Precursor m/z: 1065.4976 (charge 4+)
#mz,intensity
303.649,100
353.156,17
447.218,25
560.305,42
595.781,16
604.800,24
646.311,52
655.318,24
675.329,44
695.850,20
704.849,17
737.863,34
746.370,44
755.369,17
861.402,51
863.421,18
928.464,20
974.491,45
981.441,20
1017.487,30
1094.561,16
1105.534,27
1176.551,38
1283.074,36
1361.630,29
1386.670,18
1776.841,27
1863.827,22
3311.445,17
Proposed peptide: TNHIGHTGYLNTVTVSPDGSLC(cam)ASGGK(cm)DGQAMLWDLNEGK (prob. 0.35)
Neutral mass: 4257.961 Da
Fragment annotation:
353.156	b(3)
447.218	y(4)
560.305	y(5)
595.781	b(11)-H2O++
604.800	b(11)++
646.311	b(12)-H2O++
655.318	b(12)++
675.329	y(6)
695.850	b(13)-H2O++
704.849	b(13)++
746.370	b(14)-H2O++
755.369	b(14)++
861.402	y(7)
974.491	y(8)
981.441	b(9)
1017.487	b(20)-H2O++
1105.534	y(9)
1176.551	y(10)
1361.630	y(12)
1386.670	y(39)+++
1776.841	y(16)
1863.827	y(17)

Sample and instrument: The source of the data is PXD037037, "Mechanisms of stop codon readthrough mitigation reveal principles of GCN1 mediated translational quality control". Organisms in this study: Caenorhabditis elegans and Homo sapiens. Proteolysis was carried out with trypsin. Acquisition: HCD on Q Exactive HF.